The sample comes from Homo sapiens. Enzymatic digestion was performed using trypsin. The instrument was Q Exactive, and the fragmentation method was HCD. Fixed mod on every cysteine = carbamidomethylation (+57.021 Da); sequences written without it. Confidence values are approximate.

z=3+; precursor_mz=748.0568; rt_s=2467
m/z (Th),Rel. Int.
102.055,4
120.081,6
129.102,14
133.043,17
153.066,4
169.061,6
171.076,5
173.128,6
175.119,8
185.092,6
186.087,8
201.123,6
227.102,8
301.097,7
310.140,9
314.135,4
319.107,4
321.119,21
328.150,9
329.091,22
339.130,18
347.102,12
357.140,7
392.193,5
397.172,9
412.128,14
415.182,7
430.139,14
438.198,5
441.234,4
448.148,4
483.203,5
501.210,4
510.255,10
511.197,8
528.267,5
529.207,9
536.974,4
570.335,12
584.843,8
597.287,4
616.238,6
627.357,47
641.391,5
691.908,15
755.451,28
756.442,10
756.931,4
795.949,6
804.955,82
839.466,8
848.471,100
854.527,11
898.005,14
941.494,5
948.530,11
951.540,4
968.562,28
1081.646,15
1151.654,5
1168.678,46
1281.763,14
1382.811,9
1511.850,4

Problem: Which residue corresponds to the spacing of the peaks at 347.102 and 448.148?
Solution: The gap comes to 101.046. The residue that fits is threonine (T), residue mass 101.048.

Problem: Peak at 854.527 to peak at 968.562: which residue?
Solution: The difference is 114.035, which corresponds to asparagine (N), residue mass 114.043.

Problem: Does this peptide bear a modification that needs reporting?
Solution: The answer is no.

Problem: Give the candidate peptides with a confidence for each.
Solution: EGCTVSPETISLNVKGPGLQR
Probability correct: 0.99

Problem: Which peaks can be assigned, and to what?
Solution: 175.119 [y1] | 570.335 [y5] | 627.357 [y6] | 755.451 [y7] | 854.527 [y8] | 968.562 [y9] | 1081.646 [y10] | 1168.678 [y11] | 584.843 [y11^2] | 1281.763 [y12] | 641.391 [y12^2] | 1382.811 [y13] | 691.908 [y13^2] | 1511.850 [y14] | 804.955 [y15^2] | 848.471 [y16^2] | 898.005 [y17^2] | 948.530 [y18^2] | 347.102 [b3] | 448.148 [b4] | 951.540 [y9-NH3] | 1151.654 [y11-NH3] | 795.949 [y15-H2O^2] | 839.466 [y16-H2O^2] | 169.061 [b2-H2O] | 329.091 [b3-H2O] | 430.139 [b4-H2O] | 529.207 [b5-H2O] | 616.238 [b6-H2O] | 102.055 [a1] | 319.107 [a3] | 173.128 [int TV-CO] | 185.092 [int SP] | 201.123 [int TV] | 227.102 [int PE] | 310.140 [int PET-H2O] | 314.135 [int SPE] | 328.150 [int PET] | 415.182 [int SPET] | 441.234 [int PETI] | 528.267 [int PETIS] | 133.043 [immonium C(cam)]

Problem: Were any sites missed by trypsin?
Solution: No cut occurred after K15, so the count is 1.

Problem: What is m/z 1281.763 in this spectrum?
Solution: m/z 1281.763 is y12: the last 12 residues (ISLNVKGPGLQR), charge 1+.

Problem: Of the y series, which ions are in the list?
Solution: y1, y5, y6, y7, y8, y9, y10, y11, y12, y13, y14, y15, y16, y17 and y18.